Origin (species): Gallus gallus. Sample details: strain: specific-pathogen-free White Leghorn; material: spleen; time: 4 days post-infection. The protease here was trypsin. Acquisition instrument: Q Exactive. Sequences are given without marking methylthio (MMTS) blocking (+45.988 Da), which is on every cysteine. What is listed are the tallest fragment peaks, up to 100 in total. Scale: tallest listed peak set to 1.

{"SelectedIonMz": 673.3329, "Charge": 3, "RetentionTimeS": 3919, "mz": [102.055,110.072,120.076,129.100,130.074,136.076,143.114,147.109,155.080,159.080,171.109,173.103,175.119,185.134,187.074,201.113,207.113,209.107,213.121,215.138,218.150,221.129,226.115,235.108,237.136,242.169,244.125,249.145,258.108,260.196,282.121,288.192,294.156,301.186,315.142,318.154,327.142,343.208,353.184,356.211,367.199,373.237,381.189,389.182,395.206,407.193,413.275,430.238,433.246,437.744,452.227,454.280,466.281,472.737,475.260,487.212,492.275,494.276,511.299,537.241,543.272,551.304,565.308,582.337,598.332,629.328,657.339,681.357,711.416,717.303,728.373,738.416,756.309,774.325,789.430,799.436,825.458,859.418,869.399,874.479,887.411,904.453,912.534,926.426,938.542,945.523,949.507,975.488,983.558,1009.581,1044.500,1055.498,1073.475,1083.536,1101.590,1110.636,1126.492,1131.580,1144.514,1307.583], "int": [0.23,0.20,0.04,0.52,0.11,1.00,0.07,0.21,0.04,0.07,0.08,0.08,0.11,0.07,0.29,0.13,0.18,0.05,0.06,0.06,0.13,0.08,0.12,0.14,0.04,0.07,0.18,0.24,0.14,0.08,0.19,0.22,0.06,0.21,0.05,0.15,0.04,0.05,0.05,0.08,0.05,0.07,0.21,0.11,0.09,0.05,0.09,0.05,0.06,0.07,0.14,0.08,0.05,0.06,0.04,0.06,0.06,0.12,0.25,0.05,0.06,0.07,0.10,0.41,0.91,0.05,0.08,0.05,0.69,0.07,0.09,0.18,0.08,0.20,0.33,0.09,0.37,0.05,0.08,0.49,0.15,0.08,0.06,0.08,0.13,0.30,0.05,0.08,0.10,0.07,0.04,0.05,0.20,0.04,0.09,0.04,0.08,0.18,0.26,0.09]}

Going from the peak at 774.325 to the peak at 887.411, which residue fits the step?
The match is leucine or isoleucine (L/I): gap 113.086, residue mass 113.084.

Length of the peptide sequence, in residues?
The peptide has 19 residues.

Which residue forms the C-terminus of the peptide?
K = lysine.

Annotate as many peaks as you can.
y2: 218.150
y4: 454.280
y5: 511.299
y6: 598.332
y7: 711.416
y7^2: 356.211
y8: 874.479
y8^2: 437.744
y9: 945.523
y11: 1131.580
b4: 487.212
b6: 717.303
b7: 774.325
b8: 887.411
b10: 1073.475
b10^2: 537.241
b11: 1144.514
b12: 1307.583
y5-17: 494.276
b4-18^2: 235.108
b8-18: 869.399
b9-18: 926.426
a8: 859.418
internal-EG: 187.074
internal-HV: 237.136
internal-GEA: 258.108
internal-SGH: 282.121
internal-GHV: 294.156
internal-SGHV: 381.189
internal-ISGH: 395.206
imm(E): 102.055
imm(H): 110.072
imm(Y): 136.076

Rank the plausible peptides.
DKDQTEGLGEAYISGHVAK (almost certain, 99%)

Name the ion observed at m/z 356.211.
The peak at m/z 356.211 comes from y7^2, that is, the last 7 residues (ISGHVAK), charge 2+.

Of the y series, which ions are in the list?
y2, y4, y5, y6, y7, y8, y9 and y11.

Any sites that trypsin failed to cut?
1, C-terminal to K2.